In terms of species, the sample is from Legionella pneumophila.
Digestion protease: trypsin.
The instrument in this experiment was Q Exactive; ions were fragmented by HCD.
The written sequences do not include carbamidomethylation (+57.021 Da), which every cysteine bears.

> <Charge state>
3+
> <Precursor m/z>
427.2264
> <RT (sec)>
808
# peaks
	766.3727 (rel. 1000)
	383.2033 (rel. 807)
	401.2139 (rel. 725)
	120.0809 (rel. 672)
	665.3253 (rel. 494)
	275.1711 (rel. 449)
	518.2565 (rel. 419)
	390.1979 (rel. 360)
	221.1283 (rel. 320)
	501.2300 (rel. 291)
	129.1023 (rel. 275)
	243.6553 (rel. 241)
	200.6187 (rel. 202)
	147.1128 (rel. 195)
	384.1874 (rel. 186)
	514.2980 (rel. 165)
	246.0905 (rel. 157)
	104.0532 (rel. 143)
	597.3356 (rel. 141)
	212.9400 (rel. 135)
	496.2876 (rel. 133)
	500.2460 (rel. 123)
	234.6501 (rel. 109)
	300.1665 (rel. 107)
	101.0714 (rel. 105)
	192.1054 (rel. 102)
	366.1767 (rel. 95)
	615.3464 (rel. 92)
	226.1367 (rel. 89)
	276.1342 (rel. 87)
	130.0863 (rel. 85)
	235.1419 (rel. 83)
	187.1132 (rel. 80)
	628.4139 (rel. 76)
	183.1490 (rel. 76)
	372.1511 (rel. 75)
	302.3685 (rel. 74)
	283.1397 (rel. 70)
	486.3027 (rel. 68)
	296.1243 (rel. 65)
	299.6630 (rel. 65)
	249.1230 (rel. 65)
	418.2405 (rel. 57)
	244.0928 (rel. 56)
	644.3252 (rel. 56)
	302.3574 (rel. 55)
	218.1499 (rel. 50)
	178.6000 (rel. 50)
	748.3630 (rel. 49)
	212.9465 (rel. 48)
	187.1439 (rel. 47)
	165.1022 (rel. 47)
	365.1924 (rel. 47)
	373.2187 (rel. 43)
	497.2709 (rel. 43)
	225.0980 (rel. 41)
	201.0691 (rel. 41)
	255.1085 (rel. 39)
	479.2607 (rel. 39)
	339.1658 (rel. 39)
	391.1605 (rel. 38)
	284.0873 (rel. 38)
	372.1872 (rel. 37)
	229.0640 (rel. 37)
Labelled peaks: 147.1128 y1 +K, 218.1499 y2 +A, 275.1711 y3 +G, 390.1979 y4 +D, 518.2565 y5 +Q, 665.3253 y6 +F, 766.3727 y7 +T, 300.1665 b3 +KGN, 401.2139 b4 +T, 514.2980 b5 +I, 615.3464 b6 +T, 129.1023 y1-18, 130.0863 y1-17, 372.1872 y4-18, 500.2460 y5-18, 501.2300 y5-17, 748.3630 y7-18, 283.1397 b3-17, 383.2033 b4-18, 384.1874 b4-17, 192.1054 b4-18^2, 496.2876 b5-18, 497.2709 b5-17, 597.3356 b6-18, 299.6630 b6-17^2, 373.2187 a4, 486.3027 a5, 221.1283 internal TF-28, 244.0928 internal QD, 249.1230 internal TF, 276.1342 internal FQ, 372.1511 internal QDGA, 391.1605 internal FQD, 101.0714 Q immonium, 120.0809 F immonium
Peptide matches:
#1 KGNTITFQDGAK | 0.99
Molecular formula: C55H90N16O19; Theoretical neutral mass: 1278.6568 Da; Precursor mass error: +0.4 ppm; Intensity explained: 78%; Backbone bonds with an ion: 9 of 11; From protein: Outer-membrane lipoprotein LolB (lpg0547, Q5ZY27); Protein's organism: Legionella pneumophila; Order not shown by the fragments: K1-N3